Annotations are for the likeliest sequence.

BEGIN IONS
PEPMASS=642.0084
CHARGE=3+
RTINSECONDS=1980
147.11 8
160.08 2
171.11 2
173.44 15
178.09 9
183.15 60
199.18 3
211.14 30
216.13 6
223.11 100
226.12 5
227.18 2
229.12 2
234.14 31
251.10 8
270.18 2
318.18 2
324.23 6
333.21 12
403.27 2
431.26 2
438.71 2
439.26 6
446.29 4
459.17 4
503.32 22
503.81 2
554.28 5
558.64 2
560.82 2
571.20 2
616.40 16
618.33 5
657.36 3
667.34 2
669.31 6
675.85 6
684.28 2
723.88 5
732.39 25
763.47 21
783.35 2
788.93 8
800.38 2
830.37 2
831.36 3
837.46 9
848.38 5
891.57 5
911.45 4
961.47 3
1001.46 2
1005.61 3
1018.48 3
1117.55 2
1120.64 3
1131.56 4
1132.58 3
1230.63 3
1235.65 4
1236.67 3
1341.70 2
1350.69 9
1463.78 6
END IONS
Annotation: {"147.11": "y(1)+ +K", "234.14": "y(2)+ +S", "333.21": "y(3)+ +V", "446.29": "y(4)+ +L", "503.32": "y(5)+ +G", "616.40": "y(6)+ +L", "763.47": "y(7)+ +F", "891.57": "y(8)+ +K", "1005.61": "y(9)+ +N", "1120.64": "y(10)+ +D", "560.82": "y(10)++", "1235.65": "y(11)+ +D", "1350.69": "y(12)+ +D", "675.85": "y(12)++", "1463.78": "y(13)+ +L", "732.39": "y(13)++", "788.93": "y(14)++ +I", "837.46": "y(15)++ +P", "558.64": "y(15)+++", "251.10": "b(2)+ +SY", "216.13": "y(2)-H2O+", "667.34": "y(12)-NH3++", "723.88": "y(13)-NH3++", "223.11": "a(2)+", "171.11": "int(LG)", "183.15": "int(PI-CO)", "199.18": "int(IL-CO)", "211.14": "int(PI)", "227.18": "int(IL)", "229.12": "int(LD)", "270.18": "int(GLV)", "318.18": "int(FLG)", "324.23": "int(PIL)", "431.26": "int(FLGL)", "439.26": "int(PILD)", "459.17": "int(LDDD)", "554.28": "int(PILDD)", "669.31": "int(PILDDD)"}
Candidate peptides: {"SYPILDDDNKFLGLVSK": "99%"}
Modifications: none
Calculated mass: 1922.9989 Da
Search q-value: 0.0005
Species: Clostridioides difficile
Residues the ladder does not order: S1-Y2

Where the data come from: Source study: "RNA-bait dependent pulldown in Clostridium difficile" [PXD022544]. The biological source of the sample is Clostridioides difficile 630. Bait RNAs coupled to adaptor-biotin streptavidin Dynabeads M-270; lysate applied, washed, eluted with LDS sample buffer; LC-MS/MS on Orbitrap Fusion. Sample conditions: strain: 630; material: cell lysate; extract: RNA-bait pull-down eluate (streptavidin beads). Protein cleavage by trypsin. Fragmentation was carried out by HCD, with Orbitrap Fusion as the instrument.